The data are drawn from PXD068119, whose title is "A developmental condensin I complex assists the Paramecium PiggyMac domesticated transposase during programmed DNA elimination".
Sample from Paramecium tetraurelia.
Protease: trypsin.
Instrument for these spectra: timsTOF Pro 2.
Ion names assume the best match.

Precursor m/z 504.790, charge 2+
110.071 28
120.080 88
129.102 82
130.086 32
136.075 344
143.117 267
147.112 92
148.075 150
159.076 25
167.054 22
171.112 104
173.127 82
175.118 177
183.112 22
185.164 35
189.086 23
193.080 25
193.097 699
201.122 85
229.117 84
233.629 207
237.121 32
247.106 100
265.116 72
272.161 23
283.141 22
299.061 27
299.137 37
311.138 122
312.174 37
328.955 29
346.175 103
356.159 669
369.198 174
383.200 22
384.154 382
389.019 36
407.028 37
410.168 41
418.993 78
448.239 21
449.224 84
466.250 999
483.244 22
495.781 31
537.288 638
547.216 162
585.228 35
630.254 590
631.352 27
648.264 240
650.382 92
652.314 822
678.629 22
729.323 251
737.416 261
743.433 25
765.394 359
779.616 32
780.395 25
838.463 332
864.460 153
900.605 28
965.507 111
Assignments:
- y1 +K, 147.112
- y5, 650.382
- y6 +S, 737.416
- y7 +T, 838.463
- b2 +GL, 171.112
- b3 +T, 272.161
- y1-18, 129.102
- y1-17, 130.086
- a2, 143.117
- prec-18(2+), 495.781
- imm. Y, 136.075
Candidate: GLTSINYIK, probable, 95%
Mods: none
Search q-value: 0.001
Organism: Paramecium tetraurelia
Measured neutral mass: 1007.565 Da
Stretches of unproven order: G1-L2, I5-I8